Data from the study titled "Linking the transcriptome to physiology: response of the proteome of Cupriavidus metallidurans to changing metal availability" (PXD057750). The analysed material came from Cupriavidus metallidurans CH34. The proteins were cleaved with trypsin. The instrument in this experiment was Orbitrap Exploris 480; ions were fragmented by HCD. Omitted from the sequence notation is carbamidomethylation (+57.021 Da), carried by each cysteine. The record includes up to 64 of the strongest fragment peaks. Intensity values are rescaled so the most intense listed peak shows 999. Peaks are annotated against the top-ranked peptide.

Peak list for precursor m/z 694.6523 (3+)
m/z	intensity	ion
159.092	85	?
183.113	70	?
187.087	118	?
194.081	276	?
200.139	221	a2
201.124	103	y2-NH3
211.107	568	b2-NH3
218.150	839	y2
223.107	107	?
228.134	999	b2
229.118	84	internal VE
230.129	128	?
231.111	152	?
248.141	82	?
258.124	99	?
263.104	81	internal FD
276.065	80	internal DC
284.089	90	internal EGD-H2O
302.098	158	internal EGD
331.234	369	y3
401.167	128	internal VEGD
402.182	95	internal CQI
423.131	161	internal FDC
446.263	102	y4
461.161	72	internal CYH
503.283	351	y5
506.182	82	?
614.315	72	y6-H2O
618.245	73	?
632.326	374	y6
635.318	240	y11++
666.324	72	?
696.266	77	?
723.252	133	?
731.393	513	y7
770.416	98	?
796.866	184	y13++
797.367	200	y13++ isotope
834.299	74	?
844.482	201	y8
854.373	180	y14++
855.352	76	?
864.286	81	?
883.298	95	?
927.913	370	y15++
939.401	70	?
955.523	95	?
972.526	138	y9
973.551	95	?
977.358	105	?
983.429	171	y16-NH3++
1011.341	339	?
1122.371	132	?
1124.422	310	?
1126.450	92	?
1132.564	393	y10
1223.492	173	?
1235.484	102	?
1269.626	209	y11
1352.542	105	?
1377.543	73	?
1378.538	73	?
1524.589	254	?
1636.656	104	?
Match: VQFDCYHCQIVEGDIAK
Match confidence: 99%
PTMs: only the fixed ones; Calculated mass: 2080.9346 Da; Protein match: Hydroxypyruvate isomerase (hyi1, Q1LMA8); Protein positions: 175-191; Taxon: Cupriavidus metallidurans; Neutral mass: 2080.935 Da; Order not fixed by the main ion series: V1-Q2, C5-Y6, A16-K17